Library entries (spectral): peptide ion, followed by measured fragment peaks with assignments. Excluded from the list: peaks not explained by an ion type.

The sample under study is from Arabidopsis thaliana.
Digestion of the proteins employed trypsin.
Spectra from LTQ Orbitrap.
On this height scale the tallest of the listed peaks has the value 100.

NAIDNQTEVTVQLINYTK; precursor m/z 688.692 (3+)
158.09 Th, 60 (a2)
173.13 Th, 43 (VT-CO internal)
186.09 Th, 48 (b2)
201.12 Th, 34 (VT internal)
299.17 Th, 39 (b3)
525.27 Th, 86 (y4)
638.35 Th, 82 (y5)
751.43 Th, 83 (y6)
862.47 Th, 49 (y7-NH3)
879.49 Th, 100 (y7)
886.40 Th, 40 (b8)
978.56 Th, 63 (y8)
1068.49 Th, 41 (b10-H2O)
1079.60 Th, 77 (y9)
ID confidence: very high

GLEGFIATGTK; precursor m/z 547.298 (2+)
120.08 Th, 12 (immonium F)
143.12 Th, 100 (a2)
147.11 Th, 6 (y1)
171.11 Th, 25 (b2)
305.18 Th, 20 (y3)
406.23 Th, 34 (y4)
477.27 Th, 71 (y5)
590.35 Th, 44 (y6)
737.42 Th, 21 (y7)
776.43 Th, 8 (y8-H2O)
794.44 Th, 88 (y8)
905.48 Th, 23 (y9-H2O)
923.48 Th, 63 (y9)
ID confidence: very high

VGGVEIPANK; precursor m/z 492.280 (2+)
129.10 Th, 23 (a2)
130.09 Th, 2 (y1-NH3)
141.10 Th, 1 (PA-CO internal)
147.11 Th, 2 (y1)
157.10 Th, 16 (b2)
169.10 Th, 4 (PA internal)
186.12 Th, 2 (a3)
201.12 Th, 5 (VE-CO internal)
214.12 Th, 21 (b3)
229.12 Th, 7 (VE internal)
244.13 Th, 3 (y2-NH3)
261.16 Th, 12 (y2)
283.14 Th, 8 (PAN internal)
285.19 Th, 18 (a4)
286.14 Th, 3 (GVE internal)
313.19 Th, 3 (b4)
315.17 Th, 2 (y3-NH3)
332.19 Th, 4 (y3)
343.16 Th, 9 (GGVE internal)
411.23 Th, 6 (y4-H2O)
412.22 Th, 10 (y4-NH3)
414.24 Th, 3 (y8++)
424.22 Th, 2 (b5-H2O)
429.25 Th, 100 (y4)
442.23 Th, 3 (b5)
525.31 Th, 2 (y5-NH3)
542.33 Th, 17 (y5)
653.36 Th, 7 (y6-H2O)
671.37 Th, 28 (y6)
770.44 Th, 6 (y7)
827.46 Th, 12 (y8)
884.48 Th, 40 (y9)
ID confidence: very high

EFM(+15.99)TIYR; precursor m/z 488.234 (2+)
120.08 Th, 15 (immonium F)
136.08 Th, 100 (immonium Y)
175.12 Th, 20 (y1)
249.12 Th, 12 (a2)
338.18 Th, 37 (y2)
406.15 Th, 10 (b3-H2O)
451.27 Th, 22 (y3)
534.30 Th, 10 (y4-H2O)
552.32 Th, 43 (y4)
635.35 Th, 17 (y5-CH4SO)
699.35 Th, 6 (y5)
ID confidence: very high